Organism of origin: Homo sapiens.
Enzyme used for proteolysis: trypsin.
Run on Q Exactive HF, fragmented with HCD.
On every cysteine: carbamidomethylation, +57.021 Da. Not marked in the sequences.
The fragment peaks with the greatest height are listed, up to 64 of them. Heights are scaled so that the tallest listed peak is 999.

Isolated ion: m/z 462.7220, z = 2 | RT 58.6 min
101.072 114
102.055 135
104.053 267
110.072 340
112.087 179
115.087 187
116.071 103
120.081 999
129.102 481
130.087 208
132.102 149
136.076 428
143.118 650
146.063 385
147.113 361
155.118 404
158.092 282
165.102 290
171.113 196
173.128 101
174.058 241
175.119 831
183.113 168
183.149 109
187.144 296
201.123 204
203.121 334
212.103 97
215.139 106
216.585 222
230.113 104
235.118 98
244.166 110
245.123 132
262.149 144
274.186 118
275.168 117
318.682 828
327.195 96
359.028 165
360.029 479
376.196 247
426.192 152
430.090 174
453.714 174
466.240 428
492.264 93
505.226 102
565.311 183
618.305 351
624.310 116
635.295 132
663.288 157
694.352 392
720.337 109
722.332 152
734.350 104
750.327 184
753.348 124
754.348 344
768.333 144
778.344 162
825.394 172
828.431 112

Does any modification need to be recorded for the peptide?
Yes, the peptide has acetylation on the N-terminus.

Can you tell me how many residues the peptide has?
The peptide has 7 residues.

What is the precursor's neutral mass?
That works out to 923.429 Da: (m/z − 1.00728) × 2.

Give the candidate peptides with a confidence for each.
[Acetyl]-MADRFSR, 95%

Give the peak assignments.
175.119 y1; 262.149 y2; 565.311 y4; 376.196 y6 2+; 174.058 b1; 663.288 b5; 750.327 b6; 158.092 y1-NH3; 245.123 y2-NH3; 734.350 y6-NH3; 146.063 a1; 635.295 a5; 722.332 a6; 453.714 prec-H2O 2+; 104.053 imm(M); 112.087 imm(R-NH3); 120.081 imm(F)

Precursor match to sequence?
A theoretical m/z of 462.7214 puts the error at +1.2 ppm.

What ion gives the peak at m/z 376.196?
At m/z 376.196: y6 2+, corresponding to the last 6 residues (ADRFSR), charge 2+.

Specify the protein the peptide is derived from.
G patch domain-containing protein 8 (GPATCH8, Q9UKJ3), residues 1 to 7.